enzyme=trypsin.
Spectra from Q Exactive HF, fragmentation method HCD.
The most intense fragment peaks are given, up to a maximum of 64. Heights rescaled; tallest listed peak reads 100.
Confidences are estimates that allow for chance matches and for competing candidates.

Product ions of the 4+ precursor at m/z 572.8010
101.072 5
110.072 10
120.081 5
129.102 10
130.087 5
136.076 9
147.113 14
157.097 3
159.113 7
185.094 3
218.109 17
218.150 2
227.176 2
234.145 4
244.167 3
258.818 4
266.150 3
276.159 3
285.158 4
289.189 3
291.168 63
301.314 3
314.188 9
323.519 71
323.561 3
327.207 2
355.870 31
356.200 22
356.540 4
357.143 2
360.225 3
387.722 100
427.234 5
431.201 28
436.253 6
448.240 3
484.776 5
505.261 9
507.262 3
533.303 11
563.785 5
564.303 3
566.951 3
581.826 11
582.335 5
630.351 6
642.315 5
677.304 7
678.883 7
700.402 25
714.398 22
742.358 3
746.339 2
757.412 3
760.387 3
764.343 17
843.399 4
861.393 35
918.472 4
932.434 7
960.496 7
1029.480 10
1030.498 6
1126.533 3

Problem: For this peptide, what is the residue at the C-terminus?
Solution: K, lysine.

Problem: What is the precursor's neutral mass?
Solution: 2287.175 Da [(m/z − 1.00728) × 4].

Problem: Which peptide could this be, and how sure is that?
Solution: RSRVFQPPPPPPAPSGDGATEK
ID confidence: very high
Next best: none

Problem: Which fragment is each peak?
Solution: immonium Q at 101.072 | immonium F at 120.081 | y1-H2O at 129.102 | y1-NH3 at 130.087 | y1 at 147.113 | internal PS-CO at 157.097 | internal PS at 185.094 | b6^3 at 258.818 | internal PPA at 266.150 | y2 at 276.159 | b7^3 at 291.168 | b8^3 at 323.519 | b9^3 at 355.870 | internal PSGD at 357.143 | b6^2 at 387.722 | y9^2 at 431.201 | b7^2 at 436.253 | y4 at 448.240 | b8^2 at 484.776 | y5 at 505.261 | b9^2 at 533.303 | b10^2 at 581.826 | b11^2 at 630.351 | y7 at 677.304 | b12^2 at 678.883 | b13^2 at 714.398 | y8-H2O at 746.339 | b6-NH3 at 757.412 | y8 at 764.343 | y9 at 861.393 | y10 at 932.434 | y11 at 1029.480 | y12 at 1126.533